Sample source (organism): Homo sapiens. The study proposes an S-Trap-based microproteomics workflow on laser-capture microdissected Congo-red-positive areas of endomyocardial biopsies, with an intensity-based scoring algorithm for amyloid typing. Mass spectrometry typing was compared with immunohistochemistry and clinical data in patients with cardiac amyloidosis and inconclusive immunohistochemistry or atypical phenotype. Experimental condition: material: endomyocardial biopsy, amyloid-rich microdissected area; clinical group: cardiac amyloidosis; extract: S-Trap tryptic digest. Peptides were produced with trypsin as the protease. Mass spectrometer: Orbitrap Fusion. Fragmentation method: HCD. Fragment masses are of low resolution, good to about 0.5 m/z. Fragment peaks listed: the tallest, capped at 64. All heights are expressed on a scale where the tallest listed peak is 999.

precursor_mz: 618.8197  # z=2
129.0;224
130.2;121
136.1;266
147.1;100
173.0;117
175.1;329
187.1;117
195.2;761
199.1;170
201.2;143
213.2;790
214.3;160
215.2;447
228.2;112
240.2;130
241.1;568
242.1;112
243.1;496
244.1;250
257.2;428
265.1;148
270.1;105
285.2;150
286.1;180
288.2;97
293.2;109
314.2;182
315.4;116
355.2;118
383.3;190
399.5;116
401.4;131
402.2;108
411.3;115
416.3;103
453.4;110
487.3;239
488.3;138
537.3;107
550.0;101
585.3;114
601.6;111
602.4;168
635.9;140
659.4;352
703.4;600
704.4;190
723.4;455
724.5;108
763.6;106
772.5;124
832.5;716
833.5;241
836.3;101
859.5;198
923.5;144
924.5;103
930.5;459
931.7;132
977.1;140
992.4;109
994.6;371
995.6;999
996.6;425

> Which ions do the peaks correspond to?
175.1: y1 +R, 537.3: y4 +QM(ox)S, 723.4: y6 +SV, 836.3: y7 +L, 923.5: y8 +S, 994.6: y9 +A, 243.1: b2 +IE, 314.2: b3 +A, 215.2: a2, 724.5: y6 M+1, 924.5: y8 M+1

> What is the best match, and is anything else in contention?
IEASLSVQM(ox)SR
Match probability: 0.99
Runners-up: none

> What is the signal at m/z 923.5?
m/z 923.5 is identified as y8, representing the last 8 residues (SLSVQMSR), charge 1+.

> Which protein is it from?
Protein-cysteine N-palmitoyltransferase HHAT-like protein (HHATL, Q9HCP6), residues 415 to 425.